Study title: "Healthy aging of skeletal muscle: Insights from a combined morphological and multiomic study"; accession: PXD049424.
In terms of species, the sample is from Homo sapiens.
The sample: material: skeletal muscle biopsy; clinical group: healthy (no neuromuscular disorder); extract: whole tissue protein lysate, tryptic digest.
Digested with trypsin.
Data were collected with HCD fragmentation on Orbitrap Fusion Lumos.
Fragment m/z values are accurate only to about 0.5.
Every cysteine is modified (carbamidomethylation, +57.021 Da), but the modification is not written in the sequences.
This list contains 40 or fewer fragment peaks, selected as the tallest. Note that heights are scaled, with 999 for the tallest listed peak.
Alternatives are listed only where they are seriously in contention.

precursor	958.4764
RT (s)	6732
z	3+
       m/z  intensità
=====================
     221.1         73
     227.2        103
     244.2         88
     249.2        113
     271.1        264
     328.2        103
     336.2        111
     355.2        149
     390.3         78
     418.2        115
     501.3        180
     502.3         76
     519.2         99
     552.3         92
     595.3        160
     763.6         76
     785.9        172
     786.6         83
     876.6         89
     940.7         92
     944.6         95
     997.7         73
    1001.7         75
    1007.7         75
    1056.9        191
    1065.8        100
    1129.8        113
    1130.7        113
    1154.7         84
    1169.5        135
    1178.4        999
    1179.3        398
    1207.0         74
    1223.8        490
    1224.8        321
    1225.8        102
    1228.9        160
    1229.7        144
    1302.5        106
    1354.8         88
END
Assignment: [Formyl]-IEFTPEQIEEFKEAFMLFDRTPK (fairly confident)
Theoretical neutral mass: 2872.3993 Da; Precursor mass error: +2.8 ppm; Intensity explained: 51%; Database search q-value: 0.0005; Source protein: Myosin light chain 3 (MYL3, P08590); Taxon: Homo sapiens; Observed mass: 2872.407 Da; Residues the ladder does not order: I1-E2, P5-I8, E9-K12, E13-A14, F18-D19, R20-T21, P22-K23
Annotated peaks: y2-NH3+ (227.2), y2+ (244.2), b2+ (271.1), y3-NH3+ (328.2), a3+ (390.3), b3+ (418.2), y4+ (501.3), y4+ 13C (502.3), b4+ (519.2), y6+ (763.6), y19+++ (785.9), y7+ (876.6), y15++ (944.6), y8+ (1007.7), y18++ or b18++ (1129.8), y9+ (1154.7), y19++ (1178.4), y20++ (1228.9), y21++ (1302.5), y11+ (1354.8)